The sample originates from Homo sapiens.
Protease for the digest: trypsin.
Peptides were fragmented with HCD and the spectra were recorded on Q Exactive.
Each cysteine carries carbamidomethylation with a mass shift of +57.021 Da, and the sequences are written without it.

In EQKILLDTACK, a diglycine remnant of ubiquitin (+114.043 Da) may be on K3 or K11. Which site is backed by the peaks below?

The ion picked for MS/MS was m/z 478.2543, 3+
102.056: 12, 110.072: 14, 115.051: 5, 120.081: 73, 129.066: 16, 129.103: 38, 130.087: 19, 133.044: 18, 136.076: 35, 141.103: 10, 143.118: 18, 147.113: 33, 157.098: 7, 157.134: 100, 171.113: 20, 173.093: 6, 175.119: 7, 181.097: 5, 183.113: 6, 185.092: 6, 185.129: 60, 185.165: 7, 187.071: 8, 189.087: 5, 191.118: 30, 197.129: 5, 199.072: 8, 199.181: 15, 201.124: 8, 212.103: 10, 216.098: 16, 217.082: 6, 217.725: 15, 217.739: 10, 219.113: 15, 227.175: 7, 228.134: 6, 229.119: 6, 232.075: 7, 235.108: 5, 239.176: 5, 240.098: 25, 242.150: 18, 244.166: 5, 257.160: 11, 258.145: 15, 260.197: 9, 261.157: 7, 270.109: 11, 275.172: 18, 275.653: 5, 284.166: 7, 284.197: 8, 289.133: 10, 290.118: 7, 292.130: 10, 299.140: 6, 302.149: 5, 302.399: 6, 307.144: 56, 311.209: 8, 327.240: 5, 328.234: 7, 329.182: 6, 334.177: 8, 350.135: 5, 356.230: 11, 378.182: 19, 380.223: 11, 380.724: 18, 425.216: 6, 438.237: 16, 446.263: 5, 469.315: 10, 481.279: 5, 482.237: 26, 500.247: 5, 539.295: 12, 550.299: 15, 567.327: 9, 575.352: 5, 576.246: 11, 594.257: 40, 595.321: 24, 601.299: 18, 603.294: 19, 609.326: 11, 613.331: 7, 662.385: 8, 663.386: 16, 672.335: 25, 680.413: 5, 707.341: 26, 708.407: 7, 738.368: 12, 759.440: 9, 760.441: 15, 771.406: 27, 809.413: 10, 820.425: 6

y_1 at 147.113, y_2 at 307.144 and y_5 at 594.257 will fit K3 but will not fit K11. The modified site is K3, giving EQK(+114.04)ILLDTACK.

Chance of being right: 99%
Interpreted peaks: 307.14 (y_2); 594.26 (y_5); 129.10 (y_1-H2O); 147.11 (y_1); 482.24 (b_3-H2O); 707.34 (y_6); 240.10 (b_2-H2O); 595.32 (b_4-H2O); 130.09 (y_1-NH3); 378.18 (y_3); 133.04 (imm C(cam)); 102.06 (a_1); 576.25 (y_5-H2O); 289.13 (y_2-H2O); 469.32 (internal K(+114.04)IL); 613.33 (b_4); 708.41 (b_5-H2O); 290.12 (y_2-NH3); 820.43 (y_7); 500.25 (b_3)